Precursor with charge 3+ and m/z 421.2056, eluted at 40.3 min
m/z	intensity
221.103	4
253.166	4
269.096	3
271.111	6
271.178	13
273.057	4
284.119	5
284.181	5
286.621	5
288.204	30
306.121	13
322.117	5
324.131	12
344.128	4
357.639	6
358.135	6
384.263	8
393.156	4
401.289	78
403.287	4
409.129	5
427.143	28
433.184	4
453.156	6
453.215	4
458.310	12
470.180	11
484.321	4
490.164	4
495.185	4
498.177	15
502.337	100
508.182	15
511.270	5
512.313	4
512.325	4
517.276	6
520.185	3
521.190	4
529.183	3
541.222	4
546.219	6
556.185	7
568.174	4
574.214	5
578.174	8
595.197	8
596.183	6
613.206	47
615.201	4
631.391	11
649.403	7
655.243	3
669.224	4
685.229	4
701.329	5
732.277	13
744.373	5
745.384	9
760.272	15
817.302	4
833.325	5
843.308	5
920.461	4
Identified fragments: 271.178 y(2)-NH3 | 288.204 y(2) | 306.121 b(3)-H2O | 324.131 b(3) | 384.263 y(3)-NH3 | 401.289 y(3) | 427.143 int HC[Propionamide]D | 470.180 a(4) | 484.321 y(4)-H2O | 498.177 b(4) | 502.337 y(4) | 556.185 int EHC[Propionamide]D | 574.214 int HC[Propionamide]DF | 595.197 b(5)-H2O | 613.206 b(5) | 631.391 y(5)-H2O | 649.403 y(5) | 732.277 a(6) | 760.272 b(6) | 843.308 b(7)-H2O | 920.461 y(7)-H2O
Call: GEHC[Propionamide]DFTILR (99%)
PTMs: propionamide on C4 | Elemental formula: C54H84N16O17S | Theoretical neutral mass: 1260.5921 Da | Share of listed intensity explained: 67% | Bonds covered: 6 of 9 | Protein's organism: Homo sapiens | Measured neutral mass: 1260.595 Da | Residues whose order the peaks leave open: G1-H3, L9-R10

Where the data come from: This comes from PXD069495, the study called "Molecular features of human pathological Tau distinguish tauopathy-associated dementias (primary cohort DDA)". This one is from Homo sapiens. Digestion: trypsin. Mass spectrometer used: timsTOF Pro.